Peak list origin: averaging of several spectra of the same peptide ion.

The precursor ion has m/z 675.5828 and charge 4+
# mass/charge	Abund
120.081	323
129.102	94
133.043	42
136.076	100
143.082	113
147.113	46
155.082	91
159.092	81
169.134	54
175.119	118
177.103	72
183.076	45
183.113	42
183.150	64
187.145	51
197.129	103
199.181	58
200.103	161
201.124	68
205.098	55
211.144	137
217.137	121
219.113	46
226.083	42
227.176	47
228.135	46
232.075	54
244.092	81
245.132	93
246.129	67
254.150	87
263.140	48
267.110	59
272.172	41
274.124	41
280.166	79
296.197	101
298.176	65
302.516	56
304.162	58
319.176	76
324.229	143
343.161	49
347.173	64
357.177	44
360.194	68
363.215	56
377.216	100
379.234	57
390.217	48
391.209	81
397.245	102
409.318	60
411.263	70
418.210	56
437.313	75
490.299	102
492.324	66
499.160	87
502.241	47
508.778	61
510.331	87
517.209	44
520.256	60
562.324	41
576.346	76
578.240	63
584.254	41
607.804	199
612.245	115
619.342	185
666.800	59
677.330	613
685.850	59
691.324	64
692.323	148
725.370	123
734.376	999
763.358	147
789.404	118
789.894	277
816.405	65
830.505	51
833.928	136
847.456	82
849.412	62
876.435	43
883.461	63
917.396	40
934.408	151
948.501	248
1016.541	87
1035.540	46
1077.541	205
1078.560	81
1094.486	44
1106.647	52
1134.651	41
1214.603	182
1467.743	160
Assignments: 175.12 -> y1 +R; 377.22 -> y3 +TT; 490.30 -> y4 +L; 619.34 -> y5 +E; 734.38 -> y6 +D; 847.46 -> y7 +L; 948.50 -> y8 +T; 1077.54 -> y9 +E; 1214.60 -> y10 +H; 607.80 -> y10^2; 685.85 -> y12^2 +GV; 1467.74 -> y13 +P; 833.93 -> y15^2 +AQ; 883.46 -> y16^2 +V; 143.08 -> b2 +AA; 200.10 -> b3 +G; 347.17 -> b4 +F; 418.21 -> b5 +A; 578.24 -> b6 +C[Carbamidomethyl]; 691.32 -> b7 +L; 934.41 -> b9 +NE; 725.37 -> y13-H2O^2; 789.40 -> y14-H2O^2; 789.89 -> y14-NH3^2; 319.18 -> a4; 390.22 -> a5; 155.08 -> internal PG; 177.10 -> internal GF-CO; 205.10 -> internal GF; 219.11 -> internal FA; 226.08 -> internal NE-H2O; 228.14 -> internal LN; 232.08 -> internal AC[Carbamidomethyl]; 244.09 -> internal NE; 246.13 -> internal C[Carbamidomethyl]L-CO; 254.15 -> internal PGV; 267.11 -> internal HE; 274.12 -> internal C[Carbamidomethyl]L; 343.16 -> internal NEV; 357.18 -> internal LNE; 391.21 -> internal PGVH; 517.21 -> internal C[Carbamidomethyl]LNE; 520.26 -> internal PGVHE; 120.08 -> immonium F; 133.04 -> immonium C(cam); 1078.56 -> y9 M+1
Proposed sequence: AAGFAC[Carbamidomethyl]LNEVAQPGVHETLDELTTR - 99%
PTMs: carbamidomethylation on C6
Share of listed intensity explained: 56%
Backbone bonds with an ion: 19 of 24
Protein match: Glutamate-1-semialdehyde 2,1-aminomutase (hemL, P23893)
Taxon: Escherichia coli
Order taken from the database: N8-E9, A11-Q12, G14-V15

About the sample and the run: Taxonomy: Escherichia coli. Note that fragmentation was by HCD.